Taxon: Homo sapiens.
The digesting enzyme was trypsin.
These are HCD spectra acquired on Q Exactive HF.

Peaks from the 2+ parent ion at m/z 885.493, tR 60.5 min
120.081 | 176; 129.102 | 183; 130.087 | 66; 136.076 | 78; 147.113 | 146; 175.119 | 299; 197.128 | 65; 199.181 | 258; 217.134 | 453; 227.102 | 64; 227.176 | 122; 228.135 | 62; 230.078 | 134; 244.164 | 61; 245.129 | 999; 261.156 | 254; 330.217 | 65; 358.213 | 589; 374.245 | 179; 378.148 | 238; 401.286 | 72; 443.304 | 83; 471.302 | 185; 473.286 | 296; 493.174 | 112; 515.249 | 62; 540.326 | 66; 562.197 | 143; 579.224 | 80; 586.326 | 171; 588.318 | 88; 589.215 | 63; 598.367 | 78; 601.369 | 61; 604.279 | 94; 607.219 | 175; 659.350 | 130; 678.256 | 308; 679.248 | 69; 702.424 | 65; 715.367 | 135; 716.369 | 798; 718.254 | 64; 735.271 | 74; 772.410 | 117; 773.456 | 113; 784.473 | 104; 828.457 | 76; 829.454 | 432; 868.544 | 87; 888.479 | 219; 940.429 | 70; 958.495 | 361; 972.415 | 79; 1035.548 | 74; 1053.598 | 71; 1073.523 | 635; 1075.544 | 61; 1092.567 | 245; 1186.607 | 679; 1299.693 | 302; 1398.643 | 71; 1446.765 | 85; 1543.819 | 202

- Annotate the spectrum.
  y1 +R (175.119), y4 +VQA (473.286), y5 +D (588.318), y6 +A (659.350), y7 +G (716.369), y8 +I (829.454), y9 +E (958.495), y10 +D (1073.523), y11 +L (1186.607), y12 +I (1299.693), y13 +F (1446.765), y14 +P (1543.819), y14^2 (772.410), b2 +II (227.176), b4 +PF (471.302), y13-17^2 (715.367), a2 (199.181), a4 (443.304), PF-28 internal (217.134), VQ internal (228.135), PF internal (245.129), IPF internal (358.213), FIL internal (374.245), PFILD internal (586.326), F immonium (120.081)

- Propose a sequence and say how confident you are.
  {"IIPFILDEIGADVQAR": "firm"}

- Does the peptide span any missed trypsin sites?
  No site was missed.

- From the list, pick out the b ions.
  b2 and b4.